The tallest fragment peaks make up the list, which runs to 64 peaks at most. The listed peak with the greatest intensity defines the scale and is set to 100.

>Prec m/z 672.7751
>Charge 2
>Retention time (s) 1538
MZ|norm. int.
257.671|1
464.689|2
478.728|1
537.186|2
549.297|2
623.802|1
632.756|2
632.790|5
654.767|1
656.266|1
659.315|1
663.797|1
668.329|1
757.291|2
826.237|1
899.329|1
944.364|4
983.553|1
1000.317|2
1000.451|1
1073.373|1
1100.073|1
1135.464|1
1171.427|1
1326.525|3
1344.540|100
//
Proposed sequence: REDY[Phospho]LY[Phospho]AVR
Posterior probability: 90%
Elemental formula: C53H83N15O22P2
Monoisotopic mass: 1343.5312 Da
Intensity explained: 77%
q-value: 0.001
Order not shown by the fragments: R1-D3, Y4-L5, A7-R9
Fragment annotation: y6 944.364; b5 757.291; b6 +Y[Phospho] 1000.317; y8-NH3 1171.427; precursor 1344.540

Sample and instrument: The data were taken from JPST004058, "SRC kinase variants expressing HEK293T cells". Origin (species): Homo sapiens. Sample conditions: strain: HEK293T; material: cell lysate; extract: TiO2 phosphopeptide enrichment. The peptides come from proteins digested with trypsin.